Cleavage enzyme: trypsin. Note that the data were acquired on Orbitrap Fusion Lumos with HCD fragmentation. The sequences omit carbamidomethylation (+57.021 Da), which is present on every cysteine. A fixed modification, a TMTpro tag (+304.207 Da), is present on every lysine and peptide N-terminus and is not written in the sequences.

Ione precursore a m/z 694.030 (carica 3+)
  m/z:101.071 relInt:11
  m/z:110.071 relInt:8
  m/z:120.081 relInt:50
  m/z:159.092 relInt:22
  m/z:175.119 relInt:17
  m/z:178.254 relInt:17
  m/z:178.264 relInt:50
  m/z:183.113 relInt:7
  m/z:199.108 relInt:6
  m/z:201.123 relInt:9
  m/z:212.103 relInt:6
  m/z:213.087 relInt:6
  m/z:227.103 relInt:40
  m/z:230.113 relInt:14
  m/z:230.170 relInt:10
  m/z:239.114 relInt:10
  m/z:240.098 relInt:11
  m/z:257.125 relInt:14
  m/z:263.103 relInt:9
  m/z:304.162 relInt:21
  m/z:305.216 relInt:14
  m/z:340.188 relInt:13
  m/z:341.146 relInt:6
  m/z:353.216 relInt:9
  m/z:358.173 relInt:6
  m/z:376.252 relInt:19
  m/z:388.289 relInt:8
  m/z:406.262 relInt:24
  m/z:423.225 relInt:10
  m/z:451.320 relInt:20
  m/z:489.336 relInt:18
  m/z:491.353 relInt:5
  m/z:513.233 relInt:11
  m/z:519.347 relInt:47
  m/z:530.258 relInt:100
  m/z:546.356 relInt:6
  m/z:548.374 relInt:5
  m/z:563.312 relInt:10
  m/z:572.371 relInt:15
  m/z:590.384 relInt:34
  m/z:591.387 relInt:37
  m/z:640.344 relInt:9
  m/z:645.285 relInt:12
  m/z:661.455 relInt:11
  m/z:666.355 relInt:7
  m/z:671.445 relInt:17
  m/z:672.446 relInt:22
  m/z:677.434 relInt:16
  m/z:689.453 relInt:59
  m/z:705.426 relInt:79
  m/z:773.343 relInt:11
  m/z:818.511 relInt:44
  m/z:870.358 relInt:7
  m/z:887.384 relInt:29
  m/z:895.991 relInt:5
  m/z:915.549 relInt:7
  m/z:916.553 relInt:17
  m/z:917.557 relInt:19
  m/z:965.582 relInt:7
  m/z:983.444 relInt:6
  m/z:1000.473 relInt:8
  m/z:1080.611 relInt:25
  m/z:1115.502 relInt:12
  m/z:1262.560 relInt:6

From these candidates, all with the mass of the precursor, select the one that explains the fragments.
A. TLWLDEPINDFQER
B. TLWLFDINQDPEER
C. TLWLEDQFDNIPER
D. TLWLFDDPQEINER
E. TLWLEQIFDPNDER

The peptide is TLWLFDINQDPEER (B). The b and y ion matches total 7 for A, 15 for B, 7 for C, 11 for D and 7 for E.

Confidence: near certain, 99%
Ions assigned: 175.119 y1, 304.162 y2, 530.258 y4, 645.285 y5, 773.343 y6, 887.384 y7, 1000.473 y8, 1115.502 y9, 1262.560 y10, 406.262 b1, 519.347 b2, 705.426 b3, 818.511 b4, 965.582 b5, 1080.611 b6, 513.233 y4-NH3, 870.358 y7-NH3, 983.444 y8-NH3, 491.353 a2, 677.434 a3, 199.108 PE-CO internal, 213.087 DP internal, 227.103 PE internal, 263.103 FD internal, 341.146 QDP internal, 101.071 immonium Q, 120.081 immonium F, 159.092 immonium W, 305.216 intact tag